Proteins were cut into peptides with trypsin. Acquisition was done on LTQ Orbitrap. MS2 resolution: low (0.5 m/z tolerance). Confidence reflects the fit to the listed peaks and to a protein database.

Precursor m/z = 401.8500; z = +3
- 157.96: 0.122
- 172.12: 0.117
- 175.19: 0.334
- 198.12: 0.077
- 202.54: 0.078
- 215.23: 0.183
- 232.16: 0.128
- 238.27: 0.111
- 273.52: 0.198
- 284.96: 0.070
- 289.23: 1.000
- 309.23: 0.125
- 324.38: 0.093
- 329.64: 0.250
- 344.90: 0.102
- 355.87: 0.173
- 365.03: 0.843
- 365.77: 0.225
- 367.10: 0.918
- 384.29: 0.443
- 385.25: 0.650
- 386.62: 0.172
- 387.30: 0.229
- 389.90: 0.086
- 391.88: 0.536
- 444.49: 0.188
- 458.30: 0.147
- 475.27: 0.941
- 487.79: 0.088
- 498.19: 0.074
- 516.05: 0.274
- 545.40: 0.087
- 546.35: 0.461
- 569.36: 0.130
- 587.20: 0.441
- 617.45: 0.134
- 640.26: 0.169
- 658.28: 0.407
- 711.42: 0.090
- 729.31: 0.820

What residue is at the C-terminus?
That is arginine (R).

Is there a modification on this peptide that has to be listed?
Negative.

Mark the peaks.
175.19 y1, 202.54 y4(2+), 232.16 y2, 238.27 y5(2+), 284.96 b8-H2O(2+), 289.23 y3, 309.23 y7(2+), 329.64 b9(2+), 344.90 y8(2+), 365.03 b10(2+), 391.88 b11-H2O(2+), 444.49 y11(2+), 458.30 b12(2+) or y5-NH3, 475.27 y5, 487.79 y12(2+), 498.19 b7-H2O, 545.40 y13(2+), 546.35 y6, 587.20 b8, 617.45 y7, 658.28 b9, 729.31 b10

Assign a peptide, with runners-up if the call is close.
GGDSGAAAAAADGGR
Assignment confidence: 99%
Other candidates: none found

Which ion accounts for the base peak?
m/z 289.23 is identified as y3, representing the last 3 residues (GGR), charge 1+.

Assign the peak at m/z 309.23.
The ion y7(2+) accounts for m/z 309.23: the last 7 residues (AAADGGR), charge 2+.

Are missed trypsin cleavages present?
Missed cleavages: none.

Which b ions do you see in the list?
b8, b9 and b10.